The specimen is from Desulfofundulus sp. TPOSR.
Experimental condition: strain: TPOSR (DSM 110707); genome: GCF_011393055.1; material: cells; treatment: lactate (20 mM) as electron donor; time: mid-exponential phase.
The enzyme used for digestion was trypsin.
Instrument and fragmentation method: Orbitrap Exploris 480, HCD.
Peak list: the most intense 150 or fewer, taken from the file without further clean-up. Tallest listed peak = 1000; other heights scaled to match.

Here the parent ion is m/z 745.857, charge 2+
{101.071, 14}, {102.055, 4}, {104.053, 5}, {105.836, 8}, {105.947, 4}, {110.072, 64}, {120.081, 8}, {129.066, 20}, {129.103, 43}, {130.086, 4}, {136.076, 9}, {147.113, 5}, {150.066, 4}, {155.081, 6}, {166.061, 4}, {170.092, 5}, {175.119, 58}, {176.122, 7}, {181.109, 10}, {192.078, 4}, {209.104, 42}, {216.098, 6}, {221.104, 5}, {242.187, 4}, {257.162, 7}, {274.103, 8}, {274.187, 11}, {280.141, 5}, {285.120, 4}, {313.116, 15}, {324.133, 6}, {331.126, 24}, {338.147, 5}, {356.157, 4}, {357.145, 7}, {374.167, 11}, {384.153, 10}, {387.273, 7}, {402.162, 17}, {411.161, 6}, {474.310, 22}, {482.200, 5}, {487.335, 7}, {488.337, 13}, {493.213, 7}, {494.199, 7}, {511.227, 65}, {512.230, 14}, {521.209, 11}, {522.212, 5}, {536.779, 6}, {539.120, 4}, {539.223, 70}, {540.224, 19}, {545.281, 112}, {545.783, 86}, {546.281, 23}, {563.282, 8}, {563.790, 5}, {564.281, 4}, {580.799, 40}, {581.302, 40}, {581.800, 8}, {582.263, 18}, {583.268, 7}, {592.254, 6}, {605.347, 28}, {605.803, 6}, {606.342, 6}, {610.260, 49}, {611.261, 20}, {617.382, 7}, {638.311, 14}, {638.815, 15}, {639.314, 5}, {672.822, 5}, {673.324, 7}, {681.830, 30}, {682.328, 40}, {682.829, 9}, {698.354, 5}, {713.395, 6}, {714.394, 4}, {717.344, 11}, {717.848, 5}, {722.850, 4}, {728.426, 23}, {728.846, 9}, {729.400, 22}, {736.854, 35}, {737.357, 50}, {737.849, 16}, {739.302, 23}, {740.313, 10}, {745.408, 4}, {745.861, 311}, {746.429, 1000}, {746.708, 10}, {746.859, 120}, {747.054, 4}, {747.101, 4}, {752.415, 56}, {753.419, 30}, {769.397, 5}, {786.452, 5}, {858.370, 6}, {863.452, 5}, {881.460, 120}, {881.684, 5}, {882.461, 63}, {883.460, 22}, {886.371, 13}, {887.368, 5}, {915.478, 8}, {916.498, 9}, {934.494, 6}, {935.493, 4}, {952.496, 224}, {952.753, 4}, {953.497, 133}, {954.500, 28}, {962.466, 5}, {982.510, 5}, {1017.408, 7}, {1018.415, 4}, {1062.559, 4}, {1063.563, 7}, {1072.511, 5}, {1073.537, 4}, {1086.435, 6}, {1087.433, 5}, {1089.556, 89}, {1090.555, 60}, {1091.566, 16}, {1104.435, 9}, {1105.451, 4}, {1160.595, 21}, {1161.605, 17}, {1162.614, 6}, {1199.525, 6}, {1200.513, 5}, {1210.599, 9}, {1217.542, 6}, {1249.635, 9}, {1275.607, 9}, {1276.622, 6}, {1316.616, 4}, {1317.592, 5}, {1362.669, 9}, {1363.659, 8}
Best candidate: GASDAHAEFMSLVR
Est. probability: 99%
Theoretical neutral mass: 1489.6984 Da; Protein match: M18 family aminopeptidase (SAMN02745219_00808, A0A1M6D3I5); Protein positions: 379-392
Peak annotations:
a2	101.071
imm(E)	102.055
imm(M)	104.053
imm(H)	110.072
imm(F)	120.081
b2	129.066
y1	175.119
y1 iso1	176.122
internal AH-CO	181.109
internal AH	209.104
b3	216.098
y2-NH3	257.162
internal ASD	274.103
y2	274.187
internal AHA	280.141
b4-H2O	313.116
internal DAH	324.133
b4	331.126
internal HAE	338.147
a5	374.167
b5-H2O	384.153
y3	387.273
b5	402.162
internal SDAH	411.161
y4	474.310
a6	511.227
a6 iso1	512.230
b6-H2O	521.209
b6-H2O iso1	522.212
b6	539.223
b6 iso1	540.224
y9^2	545.281
y9^2 iso1	545.783
y9^2 iso2	546.281
y10^2	580.799
y10^2 iso1	581.302
y10^2 iso2	581.800
a7	582.263
a7 iso1	583.268
b7-H2O	592.254
y5	605.347
b7	610.260
b7 iso1	611.261
y11^2	638.311
y11^2 iso1	638.815
y11^2 iso2	639.314
y12-H2O^2	672.822
y12-NH3^2	673.324
y12^2	681.830
y12^2 iso1	682.328
y12^2 iso2	682.829
y13^2	717.344
y13^2 iso1	717.848
parent-H2O^2	736.854
parent-H2O^2 iso1	737.357
b8	739.302
parent^2	745.861
y6	752.415
y6 iso1	753.419
y7-H2O	863.452
y7	881.460
y7 iso1	882.461
y7 iso2	883.460
b9	886.371
b9 iso1	887.368
y8-H2O	934.494
y8-H2O iso1	935.493
y8	952.496
y8 iso1	953.497
y8 iso2	954.500
b10	1017.408
b10 iso1	1018.415
b11-H2O	1086.435
b11-H2O iso1	1087.433
y9	1089.556
y9 iso1	1090.555
y9 iso2	1091.566
b11	1104.435
y10	1160.595
y10 iso1	1161.605
y10 iso2	1162.614
b12-H2O	1199.525
b12	1217.542
y11	1275.607
y11 iso1	1276.622
y12	1362.669
Likely also present: LKAGMTLAIEPMVNAGTHEVR/3 at m/z 746.73, with b2 242.187, y7 769.397, b8 786.452, y9 982.510, y11 1210.599